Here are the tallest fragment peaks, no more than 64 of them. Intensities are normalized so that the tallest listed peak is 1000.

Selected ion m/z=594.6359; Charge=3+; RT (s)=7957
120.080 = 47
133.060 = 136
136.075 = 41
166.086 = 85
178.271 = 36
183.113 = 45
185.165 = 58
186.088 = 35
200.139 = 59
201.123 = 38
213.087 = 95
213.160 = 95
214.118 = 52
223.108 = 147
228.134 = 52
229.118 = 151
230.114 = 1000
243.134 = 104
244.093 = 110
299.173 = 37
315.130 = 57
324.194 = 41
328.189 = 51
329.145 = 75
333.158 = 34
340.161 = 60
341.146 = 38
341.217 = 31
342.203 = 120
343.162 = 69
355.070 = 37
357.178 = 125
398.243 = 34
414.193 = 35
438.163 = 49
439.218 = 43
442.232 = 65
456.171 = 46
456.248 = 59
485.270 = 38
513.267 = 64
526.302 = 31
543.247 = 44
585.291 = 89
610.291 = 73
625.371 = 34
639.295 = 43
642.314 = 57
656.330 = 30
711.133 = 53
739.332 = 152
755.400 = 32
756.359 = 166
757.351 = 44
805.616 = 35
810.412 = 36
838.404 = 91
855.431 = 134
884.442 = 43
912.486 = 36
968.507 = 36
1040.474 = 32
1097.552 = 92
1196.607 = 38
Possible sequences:
1. GGVDLANEVLEVIDQPN (confident)
Modifications: none | Theoretical neutral mass: 1780.8843 Da | Mass error: +0.9 ppm | Matched intensity: 72% | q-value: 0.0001 | From protein: Formate--tetrahydrofolate ligase (fhs, Q99TD2) | Position in protein: 415-431 | Measured neutral mass: 1780.886 Da | Specificity: one end was not made by the enzyme
Matched peaks: {"y1": 133.060, "int VL-CO": 185.165, "int AN": 186.088, "int DL-CO": 201.123, "y2-NH3": 213.087, "int VL": 213.160, "b3": 214.118, "int DL": 229.118, "y2": 230.114, "int LE": 243.134, "int NE": 244.093, "int LAN": 299.173, "int ANE": 315.130, "int EVL-H2O": 324.194, "int VDL": 328.189, "b4": 329.145, "y3-H2O": 340.161, "y3-NH3": 341.146, "int EVL": 342.203, "int NEV": 343.162, "int IDQ": 357.178, "b5": 442.232, "y4-NH3": 456.171, "int NEVL": 456.248, "a6": 485.270, "b6": 513.267, "b7-NH3": 610.291, "b8-NH3": 739.332, "b8": 756.359, "b9-NH3": 838.404, "b9": 855.431, "b10": 968.507, "b11": 1097.552, "b12": 1196.607}

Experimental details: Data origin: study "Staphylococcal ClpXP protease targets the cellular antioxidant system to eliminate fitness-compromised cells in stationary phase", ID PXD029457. This one is from Staphylococcus aureus. Peptides were produced with trypsin as the protease. Measured on Orbitrap Fusion Lumos.